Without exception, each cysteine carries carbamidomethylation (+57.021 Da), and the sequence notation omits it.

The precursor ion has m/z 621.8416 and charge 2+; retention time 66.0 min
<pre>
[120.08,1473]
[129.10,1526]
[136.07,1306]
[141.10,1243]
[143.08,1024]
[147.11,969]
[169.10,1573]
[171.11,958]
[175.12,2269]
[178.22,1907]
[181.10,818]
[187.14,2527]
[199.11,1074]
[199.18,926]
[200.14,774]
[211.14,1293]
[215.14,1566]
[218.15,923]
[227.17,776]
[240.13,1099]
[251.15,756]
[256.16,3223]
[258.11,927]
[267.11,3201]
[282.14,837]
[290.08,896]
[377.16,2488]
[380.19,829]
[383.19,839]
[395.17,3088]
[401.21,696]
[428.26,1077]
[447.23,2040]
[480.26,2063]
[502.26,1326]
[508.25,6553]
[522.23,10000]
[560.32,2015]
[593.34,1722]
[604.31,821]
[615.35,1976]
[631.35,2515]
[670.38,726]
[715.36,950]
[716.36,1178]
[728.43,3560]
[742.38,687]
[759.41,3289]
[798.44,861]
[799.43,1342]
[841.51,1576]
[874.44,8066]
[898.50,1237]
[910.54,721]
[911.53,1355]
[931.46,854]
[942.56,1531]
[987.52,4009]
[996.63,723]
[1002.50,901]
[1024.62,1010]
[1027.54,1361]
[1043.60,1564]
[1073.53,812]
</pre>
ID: AALLDQALSNAR (almost certain)
Modified residues: none
Chemical formula: C52H91N17O18
Calculated mass: 1241.6728 Da
Mass error: -3.3 ppm
Bonds covered: 8 of 11
Neutral mass: 1241.669 Da
Matched peaks: 874.44: y8; 987.52: y9; 759.41: y7; 256.16: b3; 631.35: y6; 175.12: y1; 447.23: y4; 560.32: y5; 143.08: b2; 742.38: y7-NH3
Likely also present: TPTTILLTPER, 2+, precursor 621.36. Ions: 199.11: b2; 502.26: y4; 615.35: y5; 728.43: y6; 841.51: y7; 942.56: y8

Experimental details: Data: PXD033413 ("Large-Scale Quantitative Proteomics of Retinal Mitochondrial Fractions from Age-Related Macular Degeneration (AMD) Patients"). Derived from Homo sapiens. Sample conditions: material: retinal pigment epithelium, organelle-enriched fraction; clinical group: early AMD (Minnesota Grading System stage 2). The peptides result from digestion with trypsin. Recorded on Orbitrap Fusion Lumos.